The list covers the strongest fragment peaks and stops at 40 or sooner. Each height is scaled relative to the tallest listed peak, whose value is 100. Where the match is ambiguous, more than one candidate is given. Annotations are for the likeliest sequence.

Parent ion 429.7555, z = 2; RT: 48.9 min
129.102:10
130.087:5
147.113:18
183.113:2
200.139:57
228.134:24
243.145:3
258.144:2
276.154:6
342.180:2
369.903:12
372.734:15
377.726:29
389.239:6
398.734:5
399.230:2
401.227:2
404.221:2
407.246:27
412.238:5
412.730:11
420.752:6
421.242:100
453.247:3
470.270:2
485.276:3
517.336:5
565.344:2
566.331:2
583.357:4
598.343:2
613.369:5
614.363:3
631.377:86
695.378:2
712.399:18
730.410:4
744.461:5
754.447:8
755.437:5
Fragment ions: 147.113 -> y1 +K, 276.154 -> y2 +E, 389.239 -> y3 +L, 517.336 -> y4 +K, 631.377 -> y5 +N, 744.461 -> y6 +I, 372.734 -> y6(2+), 228.134 -> b2 +NI, 342.180 -> b3 +N, 470.270 -> b4 +K, 583.357 -> b5 +L, 712.399 -> b6 +E, 129.102 -> y1-H2O, 130.087 -> y1-NH3, 258.144 -> y2-H2O, 613.369 -> y5-H2O, 453.247 -> b4-NH3, 565.344 -> b5-H2O, 566.331 -> b5-NH3, 695.378 -> b6-NH3, 200.139 -> a2, 420.752 -> p-H2O(2+), 421.242 -> p-NH3(2+), 243.145 -> int. NK
Peptide: NINKLEK, probability 99%
Elemental formula: C37H67N11O12
Calculated monoisotopic mass: 857.4971 Da
Precursor error: -0.7 ppm
Matched intensity: 76%
Observed mass: 857.496 Da
Residues whose order the peaks leave open: none

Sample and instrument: Conditions of this sample: run type: standard. Precursor fragmentation: HCD. Material: synthetic peptides.